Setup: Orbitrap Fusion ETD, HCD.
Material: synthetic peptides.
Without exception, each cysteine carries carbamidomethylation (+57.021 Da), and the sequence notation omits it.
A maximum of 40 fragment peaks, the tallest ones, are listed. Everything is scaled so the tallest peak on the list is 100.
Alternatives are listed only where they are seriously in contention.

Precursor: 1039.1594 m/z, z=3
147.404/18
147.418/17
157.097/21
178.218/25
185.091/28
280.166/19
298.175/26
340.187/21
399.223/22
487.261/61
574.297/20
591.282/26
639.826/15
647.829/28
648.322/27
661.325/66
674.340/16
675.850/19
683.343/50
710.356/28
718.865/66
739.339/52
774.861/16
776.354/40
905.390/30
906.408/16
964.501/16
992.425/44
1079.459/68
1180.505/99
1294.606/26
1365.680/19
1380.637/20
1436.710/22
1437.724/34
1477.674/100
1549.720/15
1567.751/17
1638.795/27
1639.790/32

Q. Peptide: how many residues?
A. A total of 30 residues.

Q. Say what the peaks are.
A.
- 1477.67: y14
- 1180.51: y11
- 1079.46: y10
- 661.33: y6
- 718.87: b14++
- 487.26: y4
- 739.34: y14++
- 683.34: b13++
- 992.43: y9
- 776.35: y7
- 1437.72: b14 isotope
- 1639.79: b16 isotope
- 905.39: y8
- 647.83: b12++
- 185.09: b2
- 1638.80: b16
- 648.32: b12++ isotope
- 591.28: b11++
- 298.18: b3
- 1436.71: b14
- 399.22: internal-PSIT
- 157.10: a2
- 340.19: internal-PLE
- 1380.64: y13
- 574.30: y5
- 280.17: b3-H2O
- 1365.68: b13
- 1567.75: b15
- 774.86: y15++
- 964.50: b9
- 906.41: y8 isotope
- 674.34: b13-H2O++
- 1549.72: b15-H2O

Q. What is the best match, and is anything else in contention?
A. SPLESLSLHGCLAAMAPSITSSEDSSPSQR
Match confidence: confident, 99%